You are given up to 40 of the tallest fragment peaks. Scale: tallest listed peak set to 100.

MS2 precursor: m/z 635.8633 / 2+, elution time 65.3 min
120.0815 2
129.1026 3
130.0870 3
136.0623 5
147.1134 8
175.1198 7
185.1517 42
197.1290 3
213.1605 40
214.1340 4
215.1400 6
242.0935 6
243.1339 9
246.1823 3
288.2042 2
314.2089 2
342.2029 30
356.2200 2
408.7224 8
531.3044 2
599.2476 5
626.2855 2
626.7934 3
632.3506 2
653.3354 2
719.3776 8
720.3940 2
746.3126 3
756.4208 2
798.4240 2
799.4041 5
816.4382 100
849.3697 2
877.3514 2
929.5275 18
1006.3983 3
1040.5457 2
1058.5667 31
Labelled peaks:
y1 +R	175.12
y2 +L	288.20
y4 +GW	531.30
y5 +T	632.35
y7 +PS	816.44
y7^2	408.72
y8 +L	929.53
y9 +E	1058.57
b2 +VL	213.16
b3 +E	342.20
y7-H2O	798.42
y7-NH3	799.40
y9-H2O	1040.55
a3	314.21
LE-CO internal	215.14
LE internal	243.13
LEL internal	356.22
Best hit: VLELPSTGWLR (near certain)
Mods: none | Calculated mass: 1269.7081 Da | Cleavages seen: 7 of 10 | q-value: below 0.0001 | Organism: Brucella abortus | Precursor neutral mass: 1269.712 Da | Residues whose order the peaks leave open: V1-L2, P5-S6, G8-W9

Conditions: The biological source of the sample is Brucella abortus. Sample details: strain: 104-M; material: cells. The sample was digested using trypsin. Spectra from Q Exactive.